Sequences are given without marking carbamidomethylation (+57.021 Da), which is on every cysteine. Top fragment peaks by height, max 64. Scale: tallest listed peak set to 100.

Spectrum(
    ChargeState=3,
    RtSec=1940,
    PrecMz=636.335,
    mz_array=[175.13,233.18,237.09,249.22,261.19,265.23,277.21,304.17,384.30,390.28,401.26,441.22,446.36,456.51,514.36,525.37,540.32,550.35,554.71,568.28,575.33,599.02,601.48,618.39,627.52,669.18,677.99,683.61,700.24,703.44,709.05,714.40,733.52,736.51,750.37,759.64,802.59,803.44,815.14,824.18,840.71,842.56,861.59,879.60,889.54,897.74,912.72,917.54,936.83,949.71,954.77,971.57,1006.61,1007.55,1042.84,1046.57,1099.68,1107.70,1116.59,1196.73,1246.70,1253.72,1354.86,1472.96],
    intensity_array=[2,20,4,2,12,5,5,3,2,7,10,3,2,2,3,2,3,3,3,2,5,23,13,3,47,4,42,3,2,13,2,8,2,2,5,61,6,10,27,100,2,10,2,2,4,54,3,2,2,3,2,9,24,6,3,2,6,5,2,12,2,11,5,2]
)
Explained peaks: 175.13: y1, 304.17: y2, 401.26: y3, 514.36: y4, 601.48: y5, 714.40: y6, 842.56: y7, 971.57: y8, 1099.68: y10, 550.35: y10(2+), 1196.73: y11, 1253.72: y12, 627.52: y12(2+), 1354.86: y13, 677.99: y13(2+), 759.64: y14(2+), 824.18: y15(2+), 897.74: y16(2+), 261.19: b2, 390.28: b3, 802.59: b15(2+), 618.39: y12-H2O(2+), 815.14: y15-H2O(2+), 233.18: a2, 525.37: a4, 599.02: y11(2+) or y16(3+)
Putative IDs:
1. IFEYTGPGAEKLSIPER - 0.99
Explained intensity: 77%
Backbone bonds with an ion: 15 of 16
Observed mass: 1905.983 Da

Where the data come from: Protease for the digest: trypsin. The experiment used Orbitrap Fusion Lumos as its mass spectrometer. Fragments were measured at unit resolution, so match them within 0.5 m/z.